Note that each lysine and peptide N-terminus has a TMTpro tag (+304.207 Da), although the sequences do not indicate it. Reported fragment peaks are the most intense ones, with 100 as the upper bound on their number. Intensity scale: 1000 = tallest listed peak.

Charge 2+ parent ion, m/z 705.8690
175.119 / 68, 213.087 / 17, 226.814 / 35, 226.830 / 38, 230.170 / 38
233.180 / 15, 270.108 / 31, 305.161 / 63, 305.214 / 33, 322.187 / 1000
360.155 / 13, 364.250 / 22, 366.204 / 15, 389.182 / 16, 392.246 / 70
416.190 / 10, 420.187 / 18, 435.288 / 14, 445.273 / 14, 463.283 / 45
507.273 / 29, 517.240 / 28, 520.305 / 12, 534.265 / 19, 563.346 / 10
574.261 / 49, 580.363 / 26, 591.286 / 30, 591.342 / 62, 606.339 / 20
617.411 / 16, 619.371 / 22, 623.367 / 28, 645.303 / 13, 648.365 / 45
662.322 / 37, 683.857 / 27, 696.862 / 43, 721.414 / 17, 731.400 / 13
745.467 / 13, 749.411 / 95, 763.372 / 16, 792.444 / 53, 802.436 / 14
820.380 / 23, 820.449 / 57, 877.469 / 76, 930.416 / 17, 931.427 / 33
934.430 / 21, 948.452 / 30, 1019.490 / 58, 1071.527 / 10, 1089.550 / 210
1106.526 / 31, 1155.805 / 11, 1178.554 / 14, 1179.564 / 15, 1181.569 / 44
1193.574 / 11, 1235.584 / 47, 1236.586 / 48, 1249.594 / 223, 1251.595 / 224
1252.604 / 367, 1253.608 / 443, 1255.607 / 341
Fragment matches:
175.119  y1
213.087  internal PD
270.108  internal GPD
305.161  y2-17
305.214  tag ion
322.187  y2
360.155  internal PDF
364.250  a1
392.246  b1
420.187  y3-17
435.288  a2
445.273  b2-18
463.283  b2
517.240  y4-17
534.265  y4
563.346  a3
574.261  y5-17
591.286  y5
591.342  b3
645.303  y6-17
648.365  b4
662.322  y6
696.862  p-18(2+)
721.414  a5
731.400  b5-18
749.411  b5
763.372  y7
802.436  b6-18
820.449  b6
877.469  b7
931.427  y9-17
948.452  y9
1019.490  y10
1089.550  b9
Leading candidate: SAQGTAGPDFR
Est. probability: 0.99
Precursor mass error: +0.8 ppm
Bond coverage: 9 of 10
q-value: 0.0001
Measured neutral mass: 1409.723 Da

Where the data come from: The protease used was trypsin. Instrument | Orbitrap Fusion Lumos.